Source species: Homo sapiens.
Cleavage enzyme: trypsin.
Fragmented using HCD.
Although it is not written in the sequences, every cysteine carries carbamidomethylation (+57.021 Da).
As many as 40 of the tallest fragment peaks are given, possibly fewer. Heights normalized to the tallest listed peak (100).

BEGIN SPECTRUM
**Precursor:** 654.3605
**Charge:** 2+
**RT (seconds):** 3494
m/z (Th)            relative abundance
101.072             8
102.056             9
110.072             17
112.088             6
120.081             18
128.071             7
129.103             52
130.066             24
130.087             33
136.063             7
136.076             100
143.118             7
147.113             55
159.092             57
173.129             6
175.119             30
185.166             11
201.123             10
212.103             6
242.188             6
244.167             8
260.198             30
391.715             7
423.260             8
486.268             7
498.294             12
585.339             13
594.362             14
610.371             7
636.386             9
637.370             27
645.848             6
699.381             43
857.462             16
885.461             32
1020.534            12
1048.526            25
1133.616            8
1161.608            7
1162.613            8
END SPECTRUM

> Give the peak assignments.
136.08 (imm Y), 159.09 (imm W), 147.11 (y_1), 129.10 (y_1-H2O), 699.38 (b_6), 130.09 (y_1-NH3), 885.46 (b_7), 260.20 (y_2), 1048.53 (b_8), 857.46 (a_7), 585.34 (b_5), 1020.53 (a_8), 102.06 (imm E), 1133.62 (a_9), 1162.61 (b_9 13C), 423.26 (y_3), 1161.61 (b_9), 486.27 (b_4), 112.09 (imm R-NH3), 645.85 (p-NH3²⁺), 242.19 (y_2-H2O)

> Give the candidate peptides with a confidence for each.
* RSELVNWYLK	high, 99%

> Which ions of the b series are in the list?
b4, b5, b6, b7, b8 and b9.